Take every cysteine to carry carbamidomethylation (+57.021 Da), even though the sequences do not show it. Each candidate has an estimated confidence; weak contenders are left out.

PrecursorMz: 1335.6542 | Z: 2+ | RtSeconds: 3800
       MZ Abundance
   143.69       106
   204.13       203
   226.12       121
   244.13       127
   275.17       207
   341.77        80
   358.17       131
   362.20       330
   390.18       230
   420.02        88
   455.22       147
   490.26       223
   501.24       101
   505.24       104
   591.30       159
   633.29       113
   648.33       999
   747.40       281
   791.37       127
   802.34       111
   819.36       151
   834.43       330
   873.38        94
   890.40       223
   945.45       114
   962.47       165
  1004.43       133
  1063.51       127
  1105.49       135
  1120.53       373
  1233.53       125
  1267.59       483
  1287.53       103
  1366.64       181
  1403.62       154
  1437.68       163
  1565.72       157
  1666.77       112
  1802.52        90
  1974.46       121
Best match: DKNFQWANTGAAVFGTQSVGTQSAGK 0.99
Calculated mass: 2669.2834 Da
Mass error: +3.9 ppm
Intensity explained: 58%
Bond coverage: 14 of 25
Source protein: E3 SUMO-protein ligase RanBP2 (RANBP2, P49792)
Observed mass: 2669.294 Da
Marked peaks: 204.13: y2; 275.17: y3; 362.20: y4; 490.26: y5; 591.30: y6; 648.33: y7; 747.40: y8; 834.43: y9; 244.13: b2; 358.17: b3; 505.24: b4; 633.29: b5; 819.36: b6; 1105.49: b9; 962.47: b18++; 945.45: y10-NH3; 226.12: b2-H2O; 802.34: b6-NH3; 873.38: b7-NH3; 390.18: int NFQ

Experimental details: Sample from Homo sapiens. Experimental condition: clinical group: histologically normal; time: adult; material: CD8+ T cells; extract: basic reversed-phase peptide fractionation; method: basic reversed-phase fractionation, LTQ Orbitrap Elite; fraction: 22. Proteins were proteolysed with trypsin. Fragmentation: HCD.